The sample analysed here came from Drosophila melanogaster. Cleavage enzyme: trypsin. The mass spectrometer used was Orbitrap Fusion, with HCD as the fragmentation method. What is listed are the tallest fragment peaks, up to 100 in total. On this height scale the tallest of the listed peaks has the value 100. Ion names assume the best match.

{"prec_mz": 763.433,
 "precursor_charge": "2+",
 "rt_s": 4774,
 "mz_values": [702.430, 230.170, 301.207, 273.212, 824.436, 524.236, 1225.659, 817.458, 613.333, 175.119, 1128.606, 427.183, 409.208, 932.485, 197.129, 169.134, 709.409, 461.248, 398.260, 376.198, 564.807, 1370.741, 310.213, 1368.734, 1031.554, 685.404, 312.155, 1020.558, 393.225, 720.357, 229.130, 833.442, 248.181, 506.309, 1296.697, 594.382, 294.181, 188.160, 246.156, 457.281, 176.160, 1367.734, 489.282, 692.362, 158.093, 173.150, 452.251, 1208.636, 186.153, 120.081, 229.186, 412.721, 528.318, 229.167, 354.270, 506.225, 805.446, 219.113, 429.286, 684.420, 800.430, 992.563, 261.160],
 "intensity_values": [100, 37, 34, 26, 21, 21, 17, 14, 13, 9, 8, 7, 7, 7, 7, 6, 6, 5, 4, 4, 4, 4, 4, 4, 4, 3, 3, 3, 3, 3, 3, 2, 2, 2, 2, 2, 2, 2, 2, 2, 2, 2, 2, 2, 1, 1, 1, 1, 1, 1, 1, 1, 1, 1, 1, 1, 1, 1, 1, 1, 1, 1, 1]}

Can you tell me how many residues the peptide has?
Number of residues: 12.

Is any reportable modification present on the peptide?
Reportable modification: yes; a TMT 6/10/11-plex tag on the N-terminus.

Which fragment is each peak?
y1 at 175.119, y2 at 246.156, y3 at 393.225, y4 at 506.309, y6 at 702.430, y7 at 817.458, y8 at 932.485, y9 at 1031.554, y10 at 1128.606, y10++ at 564.807, y11 at 1225.659, y11++ at 613.333, b1 at 301.207, b2 at 398.260, b4 at 594.382, b5 at 709.409, b6 at 824.436, b8 at 1020.558, y1-NH3 at 158.093, y2-NH3 at 229.130, y3-NH3 at 376.198, y4-NH3 at 489.282, y6-NH3 at 685.404, y7-NH3 at 800.430, y11-NH3 at 1208.636, a1 at 273.212, a8 at 992.563, internal PV-CO at 169.134, internal PV at 197.129, internal FA at 219.113, internal IF at 261.160, internal PPV at 294.181, internal PVI at 310.213, internal PVD at 312.155, internal PPVD at 409.208, internal PVDD at 427.183, internal PVIF at 457.281, internal PPVDD at 524.236, internal PVIFA at 528.318, imm. F at 120.081, whole tag at 230.170

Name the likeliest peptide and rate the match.
[+229.1629]-APPVDDPVIFAR - 0.99

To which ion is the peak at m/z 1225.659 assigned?
m/z 1225.659 is due to y11, that is, the last 11 residues (PPVDDPVIFAR), charge 1+.

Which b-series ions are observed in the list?
b1, b2, b4, b5, b6 and b8.